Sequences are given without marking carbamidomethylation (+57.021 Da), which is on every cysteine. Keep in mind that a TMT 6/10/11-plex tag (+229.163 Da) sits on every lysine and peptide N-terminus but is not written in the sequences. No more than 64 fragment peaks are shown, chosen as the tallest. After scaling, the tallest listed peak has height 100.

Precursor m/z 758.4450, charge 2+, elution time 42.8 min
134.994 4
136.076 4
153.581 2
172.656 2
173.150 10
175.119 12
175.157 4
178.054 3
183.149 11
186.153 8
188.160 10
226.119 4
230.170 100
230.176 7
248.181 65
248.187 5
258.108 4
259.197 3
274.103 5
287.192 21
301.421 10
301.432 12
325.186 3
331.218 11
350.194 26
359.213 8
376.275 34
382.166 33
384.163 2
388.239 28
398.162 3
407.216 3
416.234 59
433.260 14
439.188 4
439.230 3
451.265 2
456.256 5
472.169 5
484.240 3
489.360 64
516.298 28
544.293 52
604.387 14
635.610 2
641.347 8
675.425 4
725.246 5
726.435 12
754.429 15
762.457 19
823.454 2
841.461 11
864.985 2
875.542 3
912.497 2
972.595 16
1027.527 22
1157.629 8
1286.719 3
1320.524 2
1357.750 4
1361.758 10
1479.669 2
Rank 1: GEQPISADLK
Estimated confidence: 99%
Modified residues: only the fixed ones; Error: +2.9 ppm; Matched intensity: 61%; Bonds covered: 9 of 9
Fragment ions: 226.119 internal QP; 230.170 whole tag; 258.108 internal EQ; 259.197 a1; 274.103 internal SAD; 287.192 b1; 376.275 y1; 388.239 a2; 416.234 b2; 484.240 internal PISAD; 489.360 y2; 516.298 a3; 544.293 b3; 604.387 y3; 641.347 b4; 675.425 y4; 726.435 a5; 754.429 b5; 762.457 y5; 823.454 b6-H2O; 841.461 b6; 875.542 y6; 912.497 b7; 972.595 y7; 1027.527 b8

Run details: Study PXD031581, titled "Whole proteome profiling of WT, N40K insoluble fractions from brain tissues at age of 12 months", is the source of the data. The analysed material came from Mus musculus. Sample conditions: run type: fraction series; material: hippocampus; time: 12 months of age; extract: RIPA-insoluble fraction (8 M urea, 2% SDS); tmt mix: wild type and N40K transgenic; fraction: 34. Digest: trypsin. How were the spectra acquired? On Q Exactive HF, using HCD.